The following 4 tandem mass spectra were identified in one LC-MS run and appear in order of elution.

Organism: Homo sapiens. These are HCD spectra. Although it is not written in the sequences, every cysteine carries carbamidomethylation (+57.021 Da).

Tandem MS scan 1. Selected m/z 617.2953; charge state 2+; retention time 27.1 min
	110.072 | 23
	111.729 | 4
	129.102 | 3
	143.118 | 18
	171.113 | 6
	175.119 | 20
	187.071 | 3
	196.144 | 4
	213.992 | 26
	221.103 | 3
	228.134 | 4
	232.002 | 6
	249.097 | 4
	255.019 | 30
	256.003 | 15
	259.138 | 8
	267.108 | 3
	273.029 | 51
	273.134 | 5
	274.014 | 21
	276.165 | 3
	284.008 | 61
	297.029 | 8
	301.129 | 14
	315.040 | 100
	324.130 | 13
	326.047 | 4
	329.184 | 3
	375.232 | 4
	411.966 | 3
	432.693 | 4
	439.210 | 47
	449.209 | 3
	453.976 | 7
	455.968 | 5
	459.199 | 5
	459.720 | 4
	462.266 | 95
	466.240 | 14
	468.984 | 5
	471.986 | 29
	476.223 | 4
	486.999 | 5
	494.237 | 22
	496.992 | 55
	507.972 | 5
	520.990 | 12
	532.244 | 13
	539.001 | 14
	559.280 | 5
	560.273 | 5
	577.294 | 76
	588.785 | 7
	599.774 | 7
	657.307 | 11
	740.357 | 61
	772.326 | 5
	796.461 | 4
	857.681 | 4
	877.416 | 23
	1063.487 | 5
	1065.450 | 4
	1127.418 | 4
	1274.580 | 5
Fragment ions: 175.119 (y(1) +R), 276.165 (y(2) +T), 375.232 (y(3) +V), 462.266 (y(4) +S), 577.294 (y(5) +N[+0.9840]), 740.357 (y(6) +Y), 877.416 (y(7) +H), 439.210 (y(7)++), 1063.487 (y(9) +GE), 532.244 (y(9)++), 588.785 (y(10)++ +L), 171.113 (b(2) +GL), 228.134 (b(3) +G), 494.237 (b(5) +EH), 657.307 (b(6) +Y), 772.326 (b(7) +N[+0.9840]), 259.138 (y(2)-NH3), 559.280 (y(5)-H2O), 560.273 (y(5)-NH3), 476.223 (b(5)-H2O), 143.118 (a(2)), 466.240 (a(5)), 187.071 (GE internal), 249.097 (EH-H2O internal), 267.108 (EH internal), 273.134 (HY-CO internal), 301.129 (HY internal), 324.130 (GEH internal), 110.072 (immonium H)
Leading candidate: GLGEHYN[+0.9840]SVTR
Confidence: confident, 99%
Modified residues: deamidation on N7 | Molecular formula: C52H80N16O19 | Protein: Deubiquitinase OTUD6B (OTUD6B, Q8N6M0) | Taxon: Homo sapiens | Precursor neutral mass: 1232.576 Da

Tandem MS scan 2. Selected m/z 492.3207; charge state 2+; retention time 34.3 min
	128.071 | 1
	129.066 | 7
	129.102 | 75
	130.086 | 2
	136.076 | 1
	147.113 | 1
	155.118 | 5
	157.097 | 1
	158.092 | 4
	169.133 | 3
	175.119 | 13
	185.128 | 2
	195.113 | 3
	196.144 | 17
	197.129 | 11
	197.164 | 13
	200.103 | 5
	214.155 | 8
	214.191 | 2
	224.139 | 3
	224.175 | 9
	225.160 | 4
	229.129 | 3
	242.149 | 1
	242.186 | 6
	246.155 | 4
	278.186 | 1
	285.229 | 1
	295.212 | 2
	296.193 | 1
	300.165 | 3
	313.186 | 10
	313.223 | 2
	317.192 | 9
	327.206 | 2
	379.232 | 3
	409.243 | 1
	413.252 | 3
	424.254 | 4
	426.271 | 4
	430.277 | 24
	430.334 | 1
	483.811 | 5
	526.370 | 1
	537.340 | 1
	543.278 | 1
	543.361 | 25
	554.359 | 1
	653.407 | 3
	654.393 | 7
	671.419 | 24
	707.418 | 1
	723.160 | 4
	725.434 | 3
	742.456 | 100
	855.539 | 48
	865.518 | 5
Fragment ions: 175.119 (y(1) +R), 246.155 (y(2) +A), 317.192 (y(3) +A), 430.277 (y(4) +L), 543.361 (y(5) +I), 671.419 (y(6) +Q), 742.456 (y(7) +A), 855.539 (y(8) +L), 242.186 (b(2) +KL), 313.223 (b(3) +A), 554.359 (b(5) +QI), 158.092 (y(1)-NH3), 229.129 (y(2)-NH3), 300.165 (y(3)-NH3), 413.252 (y(4)-NH3), 654.393 (y(6)-NH3), 725.434 (y(7)-NH3), 224.175 (b(2)-H2O), 225.160 (b(2)-NH3), 295.212 (b(3)-H2O), 296.193 (b(3)-NH3), 424.254 (b(4)-NH3), 537.340 (b(5)-NH3), 214.191 (a(2)), 285.229 (a(3)), 526.370 (a(5)), 483.811 (p-NH3++), 185.128 (LA internal), 200.103 (AQ internal), 214.155 (QI-CO internal), 242.149 (QI internal), 313.186 (LAQ internal), 426.271 (LAQI internal)
Leading candidate: KLAQILAAR
Confidence: confident, 99%
Modified residues: none | Molecular formula: C44H82N14O11 | Protein: Deubiquitinase OTUD6B (OTUD6B, Q8N6M0) | Taxon: Homo sapiens | Precursor neutral mass: 982.627 Da

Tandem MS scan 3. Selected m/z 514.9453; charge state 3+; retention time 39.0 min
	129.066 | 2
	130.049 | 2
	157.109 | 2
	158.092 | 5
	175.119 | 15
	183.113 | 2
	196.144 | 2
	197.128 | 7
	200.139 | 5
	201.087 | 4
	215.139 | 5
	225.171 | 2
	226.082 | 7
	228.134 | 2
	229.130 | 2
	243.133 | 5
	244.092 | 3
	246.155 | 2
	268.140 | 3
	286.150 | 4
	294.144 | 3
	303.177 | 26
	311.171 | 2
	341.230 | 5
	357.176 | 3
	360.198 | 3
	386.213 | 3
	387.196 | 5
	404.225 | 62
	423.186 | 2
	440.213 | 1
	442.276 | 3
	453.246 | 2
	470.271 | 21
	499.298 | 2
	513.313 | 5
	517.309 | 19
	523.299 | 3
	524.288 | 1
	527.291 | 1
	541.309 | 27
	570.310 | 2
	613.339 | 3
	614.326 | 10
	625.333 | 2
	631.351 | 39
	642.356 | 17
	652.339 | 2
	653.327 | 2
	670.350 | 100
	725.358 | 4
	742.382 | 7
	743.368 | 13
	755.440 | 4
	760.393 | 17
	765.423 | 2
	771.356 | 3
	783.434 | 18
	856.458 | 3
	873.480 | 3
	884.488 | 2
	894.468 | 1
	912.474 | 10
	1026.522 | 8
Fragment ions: 175.119 (y(1) +R), 246.155 (y(2) +A), 303.177 (y(3) +G), 404.225 (y(4) +T), 517.309 (y(5) +L), 631.351 (y(6) +N), 760.393 (y(7) +E), 873.480 (y(8) +I), 341.230 (b(3) +RIA), 470.271 (b(4) +E), 541.309 (b(5) +A), 670.350 (b(6) +E), 783.434 (b(7) +I), 912.474 (b(8) +E), 1026.522 (b(9) +N), 570.310 (b(10)++ +L), 157.109 (y(1)-H2O), 158.092 (y(1)-NH3), 229.130 (y(2)-NH3), 286.150 (y(3)-NH3), 386.213 (y(4)-H2O), 387.196 (y(4)-NH3), 499.298 (y(5)-H2O), 613.339 (y(6)-H2O), 614.326 (y(6)-NH3), 742.382 (y(7)-H2O), 743.368 (y(7)-NH3), 856.458 (y(8)-NH3), 453.246 (b(4)-NH3), 523.299 (b(5)-H2O), 652.339 (b(6)-H2O), 653.327 (b(6)-NH3), 765.423 (b(7)-H2O), 894.468 (b(8)-H2O), 442.276 (a(4)), 513.313 (a(5)), 642.356 (a(6)), 755.440 (a(7)), 884.488 (a(8)), 129.066 (GA internal), 197.128 (LT-H2O internal), 200.139 (NL-CO internal), 201.087 (AE internal), 215.139 (LT internal), 226.082 (EN-H2O internal), 228.134 (NL internal), 243.133 (EI internal), 244.092 (EN internal), 357.176 (IEN internal)
Leading candidate: RIAEAEIENLTGAR
Confidence: confident, 99%
Modified residues: none | Molecular formula: C64H111N21O23 | Protein: Deubiquitinase OTUD6B (OTUD6B, Q8N6M0) | Taxon: Homo sapiens | Precursor neutral mass: 1541.814 Da

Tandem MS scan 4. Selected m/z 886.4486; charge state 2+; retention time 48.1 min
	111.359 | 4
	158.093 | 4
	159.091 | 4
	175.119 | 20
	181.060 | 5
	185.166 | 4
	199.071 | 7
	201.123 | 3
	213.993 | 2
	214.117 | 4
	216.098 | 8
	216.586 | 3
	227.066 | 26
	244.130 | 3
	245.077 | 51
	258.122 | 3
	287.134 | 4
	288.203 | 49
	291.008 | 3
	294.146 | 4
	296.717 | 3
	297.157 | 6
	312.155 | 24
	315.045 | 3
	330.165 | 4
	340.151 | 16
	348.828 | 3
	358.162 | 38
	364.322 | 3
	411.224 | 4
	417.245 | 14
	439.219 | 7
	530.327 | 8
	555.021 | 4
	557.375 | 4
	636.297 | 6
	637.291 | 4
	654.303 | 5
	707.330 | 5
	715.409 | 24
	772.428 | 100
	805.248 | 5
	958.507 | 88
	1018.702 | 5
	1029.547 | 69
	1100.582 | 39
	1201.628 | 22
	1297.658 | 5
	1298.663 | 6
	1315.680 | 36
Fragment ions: 175.119 (y(1) +R), 288.203 (y(2) +L), 417.245 (y(3) +E), 530.327 (y(4) +L), 715.409 (y(6) +GQ), 772.428 (y(7) +G), 958.507 (y(8) +W), 1029.547 (y(9) +A), 1100.582 (y(10) +A), 1201.628 (y(11) +T), 1315.680 (y(12) +N), 245.077 (b(2) +ED), 358.162 (b(3) +I), 158.093 (y(1)-NH3), 1297.658 (y(12)-H2O), 227.066 (b(2)-H2O), 340.151 (b(3)-H2O), 439.219 (b(4)-H2O), 654.303 (b(6)-H2O), 330.165 (a(3)), 214.117 (VN internal), 216.098 (NT internal), 244.130 (TAA internal), 258.122 (AW internal), 287.134 (NTA internal), 159.091 (immonium W), 1298.663 (y(12)-H2O isotope)
Leading candidate: EDIVNTAAWGGQLELR
Confidence: confident, 99%
Modified residues: none | Molecular formula: C77H122N22O26 | Protein: Deubiquitinase OTUD6B (OTUD6B, Q8N6M0) | Taxon: Homo sapiens | Precursor neutral mass: 1770.883 Da